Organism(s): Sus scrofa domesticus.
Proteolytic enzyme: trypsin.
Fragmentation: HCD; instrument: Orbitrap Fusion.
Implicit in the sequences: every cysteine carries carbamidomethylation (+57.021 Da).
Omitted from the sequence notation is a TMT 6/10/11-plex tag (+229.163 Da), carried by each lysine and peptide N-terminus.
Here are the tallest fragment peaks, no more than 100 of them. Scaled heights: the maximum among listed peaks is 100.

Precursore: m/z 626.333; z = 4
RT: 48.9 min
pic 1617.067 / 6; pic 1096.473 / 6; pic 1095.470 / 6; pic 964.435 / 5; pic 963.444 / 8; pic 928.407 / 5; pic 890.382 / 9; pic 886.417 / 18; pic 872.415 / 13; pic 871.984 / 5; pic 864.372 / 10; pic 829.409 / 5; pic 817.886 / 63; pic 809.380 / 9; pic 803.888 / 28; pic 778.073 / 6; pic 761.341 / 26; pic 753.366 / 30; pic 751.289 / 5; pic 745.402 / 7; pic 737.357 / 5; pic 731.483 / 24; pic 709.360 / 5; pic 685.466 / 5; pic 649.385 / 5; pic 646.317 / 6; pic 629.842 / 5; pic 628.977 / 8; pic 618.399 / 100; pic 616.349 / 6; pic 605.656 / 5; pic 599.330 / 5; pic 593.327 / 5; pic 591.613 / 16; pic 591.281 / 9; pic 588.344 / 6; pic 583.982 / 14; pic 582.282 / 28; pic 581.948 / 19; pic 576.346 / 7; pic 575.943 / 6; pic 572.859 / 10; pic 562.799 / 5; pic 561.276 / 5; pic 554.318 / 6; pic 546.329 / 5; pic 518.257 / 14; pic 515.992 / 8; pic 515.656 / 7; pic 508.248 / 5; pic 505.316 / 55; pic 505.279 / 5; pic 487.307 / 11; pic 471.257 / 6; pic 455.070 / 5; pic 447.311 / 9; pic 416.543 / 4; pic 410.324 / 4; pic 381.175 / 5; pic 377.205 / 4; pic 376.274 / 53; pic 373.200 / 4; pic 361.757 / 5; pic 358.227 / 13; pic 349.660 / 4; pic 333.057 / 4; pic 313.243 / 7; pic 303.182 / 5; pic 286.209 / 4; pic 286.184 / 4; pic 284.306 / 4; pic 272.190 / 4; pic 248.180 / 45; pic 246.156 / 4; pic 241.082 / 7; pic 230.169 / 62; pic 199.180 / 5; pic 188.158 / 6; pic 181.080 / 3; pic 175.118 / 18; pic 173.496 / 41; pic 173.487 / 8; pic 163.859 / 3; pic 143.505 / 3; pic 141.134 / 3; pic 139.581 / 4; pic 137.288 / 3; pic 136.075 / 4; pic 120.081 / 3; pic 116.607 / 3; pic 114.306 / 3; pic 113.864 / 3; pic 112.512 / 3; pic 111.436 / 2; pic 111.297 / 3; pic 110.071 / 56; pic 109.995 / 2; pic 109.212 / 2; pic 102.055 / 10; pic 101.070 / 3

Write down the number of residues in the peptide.
Number of residues: 14.

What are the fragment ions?
y1 376.274
y2 505.316
y3 618.399
y4 731.483
b1 358.227
b2 518.257
b3 646.317
b4 761.341
b5 890.382
b8^2+ 753.366
b9^2+ 817.886
b10^2+ 886.417
b10^3+ 591.281
b11^3+ 628.977
y2-18 487.307
b9-17^2+ 809.380
int EEK 616.349
Q immonium 101.070
E immonium 102.055
H immonium 110.071
tag ion 230.169
b10^3+ isotope 591.613

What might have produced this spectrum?
1. QCQDEEEKEHIIEK	0.99

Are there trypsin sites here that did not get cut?
Missed cleavages: 1; C-terminal to K8.

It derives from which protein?
Ig-like domain-containing protein (A0A8D2BNP2), residues 4348 to 4361; number of other genes with the same peptide: 19.

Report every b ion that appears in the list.
b1, b2, b3, b4, b5, b8, b9, b10 and b11.

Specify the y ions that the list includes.
y1, y2, y3 and y4.